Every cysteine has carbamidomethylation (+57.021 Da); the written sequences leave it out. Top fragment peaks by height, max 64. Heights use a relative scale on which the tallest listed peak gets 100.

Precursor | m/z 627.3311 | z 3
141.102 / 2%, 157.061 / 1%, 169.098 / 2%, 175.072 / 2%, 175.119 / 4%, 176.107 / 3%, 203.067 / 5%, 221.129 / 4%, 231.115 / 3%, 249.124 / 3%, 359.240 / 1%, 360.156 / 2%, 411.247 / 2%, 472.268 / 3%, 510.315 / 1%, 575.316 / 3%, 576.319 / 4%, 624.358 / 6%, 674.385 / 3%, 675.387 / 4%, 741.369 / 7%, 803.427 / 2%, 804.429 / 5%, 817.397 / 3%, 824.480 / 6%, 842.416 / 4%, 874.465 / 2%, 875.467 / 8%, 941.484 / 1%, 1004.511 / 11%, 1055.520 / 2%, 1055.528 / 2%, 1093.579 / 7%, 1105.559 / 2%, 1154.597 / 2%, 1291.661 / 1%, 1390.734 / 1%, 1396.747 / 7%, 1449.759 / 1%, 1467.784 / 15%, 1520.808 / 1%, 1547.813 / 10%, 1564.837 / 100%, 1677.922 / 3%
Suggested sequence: SDIPAFRPGDTVNVHVR
Confidence: firm, 99%
Close rivals: none
Monoisotopic mass: 1878.9700 Da
Protein: Large ribosomal subunit protein bL19 (rplS, A0ABY3YXD9)
Protein's organism: Streptomyces rimosus
Precursor neutral mass: 1878.971 Da
Fragment annotation: PA-CO internal = 141.102; PA internal = 169.098; a2 = 175.072; y1 = 175.119; b2 = 203.067; y3 = 411.247; PAFR internal = 472.268; y4 = 510.315; y5 = 624.358; y7 = 824.480; b9 = 941.484; y10 = 1093.579; y12 = 1396.747; y13 = 1467.784; y14-NH3 = 1547.813; y14 = 1564.837; y15 = 1677.922

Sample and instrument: Derived from Streptomyces rimosus subsp. rimosus. Sample details: material: cells. The proteins had been digested by trypsin. The experiment used Q Exactive HF as its mass spectrometer. These are deconvoluted peaks, so an ion of higher charge, the precursor included, can appear at its 1+ m/z.